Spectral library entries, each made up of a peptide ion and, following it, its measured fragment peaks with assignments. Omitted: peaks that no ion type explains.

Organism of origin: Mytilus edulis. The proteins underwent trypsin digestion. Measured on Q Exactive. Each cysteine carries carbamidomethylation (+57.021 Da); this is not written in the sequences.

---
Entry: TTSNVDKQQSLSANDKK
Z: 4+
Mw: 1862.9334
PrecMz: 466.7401
peak_mz: [129.102, 130.086, 131.081, 147.113, 159.076, 175.107, 185.092, 202.082, 203.102, 230.077, 244.129, 257.197, 272.125, 275.208, 331.675, 358.173, 372.185, 386.170, 388.147, 390.235, 404.181, 472.253, 487.253, 504.278, 551.282, 575.315, 623.838, 644.339, 645.324, 662.347, 672.845, 681.357, 730.894, 775.430, 787.916, 862.463, 973.497, 990.520, 1101.554, 1118.586]
rel: [525, 671, 62, 110, 93, 399, 115, 350, 228, 52, 209, 66, 55, 390, 60, 74, 75, 71, 127, 116, 51, 61, 112, 241, 57, 328, 56, 64, 120, 999, 68, 104, 76, 213, 57, 224, 108, 90, 78, 56]
ion: ["y1-H2O", "y1-NH3", "SA-CO internal", "y1", "SA internal", "a2", "b2-H2O", "SN internal", "b2", "ND internal", "y4-NH3++", "y2-H2O", "b3-H2O", "y2", "y6++", "NDK internal", "DKQ internal", "b4-H2O", "SAND internal", "y3", "b4", "KQQS internal", "y4-NH3", "y4", "y10-NH3++", "y5", "y11++", "y6-H2O", "b12++", "y6", "y12-NH3++", "y12++", "y13++", "y7", "y14++", "y8", "y9-NH3", "y9", "y10-NH3", "y10"]
Confidence: 99%